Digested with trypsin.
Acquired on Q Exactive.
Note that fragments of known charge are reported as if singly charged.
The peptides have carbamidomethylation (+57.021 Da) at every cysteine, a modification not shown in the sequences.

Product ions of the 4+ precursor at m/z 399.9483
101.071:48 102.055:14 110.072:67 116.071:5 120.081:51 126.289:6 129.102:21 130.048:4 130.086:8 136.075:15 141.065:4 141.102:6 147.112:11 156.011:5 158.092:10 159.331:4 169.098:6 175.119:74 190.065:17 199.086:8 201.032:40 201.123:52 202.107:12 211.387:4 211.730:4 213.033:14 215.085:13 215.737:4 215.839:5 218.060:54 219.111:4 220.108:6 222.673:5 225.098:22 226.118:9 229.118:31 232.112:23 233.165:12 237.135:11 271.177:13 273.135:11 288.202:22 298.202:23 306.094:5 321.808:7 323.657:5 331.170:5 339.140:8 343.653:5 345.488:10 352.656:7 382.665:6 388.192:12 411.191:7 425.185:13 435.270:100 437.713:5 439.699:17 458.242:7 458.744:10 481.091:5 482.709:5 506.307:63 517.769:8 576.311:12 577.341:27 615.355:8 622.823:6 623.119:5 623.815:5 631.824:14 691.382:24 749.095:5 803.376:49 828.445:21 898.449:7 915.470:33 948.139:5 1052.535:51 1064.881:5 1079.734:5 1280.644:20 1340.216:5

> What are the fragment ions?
[(175.119, "y1 +R"), (288.202, "y2 +I"), (435.270, "y3 +F"), (506.307, "y4 +A"), (577.341, "y5 +A"), (691.382, "y6 +N"), (828.445, "y7 +H"), (915.470, "y8 +S"), (458.242, "y8++"), (1052.535, "y9 +H"), (576.311, "y10++ +V"), (1280.644, "y11 +E"), (218.060, "b2 +GC"), (158.092, "y1-NH3"), (271.177, "y2-NH3"), (898.449, "y8-NH3"), (517.769, "y9-H2O++"), (631.824, "y11-H2O++"), (190.065, "a2"), (201.123, "internal VE-CO"), (219.111, "internal AF"), (225.098, "internal HS"), (229.118, "internal VE"), (237.135, "internal VH"), (339.140, "internal SHN"), (102.055, "imm E"), (110.072, "imm H"), (120.081, "imm F")]

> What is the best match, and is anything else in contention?
1. GCVEVHSHNAAFIR	very strong, 99%

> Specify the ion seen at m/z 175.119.
The signal at m/z 175.119 corresponds to y1, namely the last residue (R), charge 1+.